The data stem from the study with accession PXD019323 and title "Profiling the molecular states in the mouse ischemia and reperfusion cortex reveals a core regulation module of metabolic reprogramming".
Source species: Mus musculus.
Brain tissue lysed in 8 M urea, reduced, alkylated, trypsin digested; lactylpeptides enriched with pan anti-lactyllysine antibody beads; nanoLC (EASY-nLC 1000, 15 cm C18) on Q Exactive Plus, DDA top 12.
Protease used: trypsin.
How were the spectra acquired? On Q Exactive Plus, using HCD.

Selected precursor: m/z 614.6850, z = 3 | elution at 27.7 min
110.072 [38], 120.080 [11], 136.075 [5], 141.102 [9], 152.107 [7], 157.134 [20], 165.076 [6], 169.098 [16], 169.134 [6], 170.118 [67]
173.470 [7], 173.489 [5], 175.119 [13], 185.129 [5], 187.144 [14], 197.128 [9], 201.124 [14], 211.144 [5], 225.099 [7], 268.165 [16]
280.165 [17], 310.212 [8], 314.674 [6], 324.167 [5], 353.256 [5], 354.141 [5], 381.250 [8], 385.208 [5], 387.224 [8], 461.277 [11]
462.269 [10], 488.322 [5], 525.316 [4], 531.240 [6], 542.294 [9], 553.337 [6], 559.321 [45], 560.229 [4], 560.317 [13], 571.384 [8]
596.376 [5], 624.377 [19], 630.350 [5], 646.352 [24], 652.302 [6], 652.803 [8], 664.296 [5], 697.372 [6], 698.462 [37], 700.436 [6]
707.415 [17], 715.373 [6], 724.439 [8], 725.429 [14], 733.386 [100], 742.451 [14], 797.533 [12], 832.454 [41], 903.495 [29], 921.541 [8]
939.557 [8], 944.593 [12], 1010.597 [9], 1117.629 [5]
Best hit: APVISGVTK[hydroxyisobutyryl]AVSSPTVSR
Probability: 90%
Modifications: hydroxyisobutyrylation on K9; Elemental formula: C80H140N22O27; Calculated monoisotopic mass: 1841.0258 Da; Precursor error: +4.0 ppm; Explained intensity: 58%; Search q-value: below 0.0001; Protein match: Tubulin polymerization-promoting protein (Tppp, Q7TQD2); Location: 147-164; Observed mass: 1841.033 Da
What each peak is: y1 (175.119); y4 (462.269); y5 (559.321); y5^2+ (280.165); y6 (646.352); y7 (733.386); y8 (832.454); y9 (903.495); y10 (1117.629); b2 (169.098); b3 (268.165); b4 (381.250); b7 (624.377); b8 (725.429); b9 (939.557); b10 (1010.597); y5-17 (542.294); y6-18^2+ (314.674); y7-18 (715.373); b8-18 (707.415); b9-18 (921.541); b9-18^2+ (461.277); a2 (141.102); a4 (353.256); a7 (596.376); internal-PV-28 (169.134); internal-PV (197.128); internal-IS (201.124); internal-PVI (310.212); internal-SPTV (385.208); internal-TK[hydroxyisobutyryl]A (387.224); internal-PVISGV (553.337)